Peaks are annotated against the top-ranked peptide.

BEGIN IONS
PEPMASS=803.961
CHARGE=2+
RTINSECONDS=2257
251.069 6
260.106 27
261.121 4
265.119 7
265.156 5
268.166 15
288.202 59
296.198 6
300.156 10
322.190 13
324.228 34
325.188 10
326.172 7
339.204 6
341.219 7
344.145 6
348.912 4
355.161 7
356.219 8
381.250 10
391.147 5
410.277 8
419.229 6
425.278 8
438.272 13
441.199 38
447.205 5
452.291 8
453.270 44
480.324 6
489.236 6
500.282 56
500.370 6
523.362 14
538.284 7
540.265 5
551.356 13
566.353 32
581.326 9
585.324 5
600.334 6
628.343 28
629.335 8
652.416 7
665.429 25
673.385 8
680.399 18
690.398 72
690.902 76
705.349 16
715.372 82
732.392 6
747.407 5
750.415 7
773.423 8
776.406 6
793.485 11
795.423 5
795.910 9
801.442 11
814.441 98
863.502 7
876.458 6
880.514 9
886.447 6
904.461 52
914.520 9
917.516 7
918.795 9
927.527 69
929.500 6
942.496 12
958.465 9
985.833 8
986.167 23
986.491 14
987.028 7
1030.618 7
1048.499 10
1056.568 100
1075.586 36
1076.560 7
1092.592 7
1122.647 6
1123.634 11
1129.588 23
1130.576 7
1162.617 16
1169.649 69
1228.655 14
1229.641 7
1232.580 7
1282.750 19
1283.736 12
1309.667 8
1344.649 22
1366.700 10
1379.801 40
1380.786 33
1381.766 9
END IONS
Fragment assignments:
288.202,y2
500.282,y4
628.343,y5
715.372,y6
814.441,y7
927.527,y8
1056.568,y9
1169.649,y10
585.324,y10(2+)
1282.750,y11
1379.801,y12
690.398,y12(2+)
325.188,b4
438.272,b5
551.356,b6
680.399,b7
793.485,b8
410.277,a5
523.362,a6
324.228,PLL internal
326.172,PDL internal
356.219,LLE internal
453.270,PLLE internal
566.353,PLLEI internal
665.429,PLLEIV internal
690.902,y12(2+) iso1
Possible identities:
#1 AGVPLLEIVSQPDLR	almost certain, 99%
Modifications: none; Formula: C72H123N19O22; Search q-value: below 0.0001; Residues the ladder does not order: A1-V3, P12-D13, L14-R15
Probably mixed in: LEGFSPDIVLTDFR, 2+, precursor 804.92. Ions: b3 300.156, y2 322.190, y6 750.415, y7 863.502, y9 1075.586, y10 1162.617, y12 1366.700

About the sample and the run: The sample under study is from Myxococcus xanthus DK 1622. The sample: strain: DK1622 background; material: cells. The enzyme used for digestion was trypsin. Fragmentation by HCD; spectra measured on Orbitrap Exploris 480.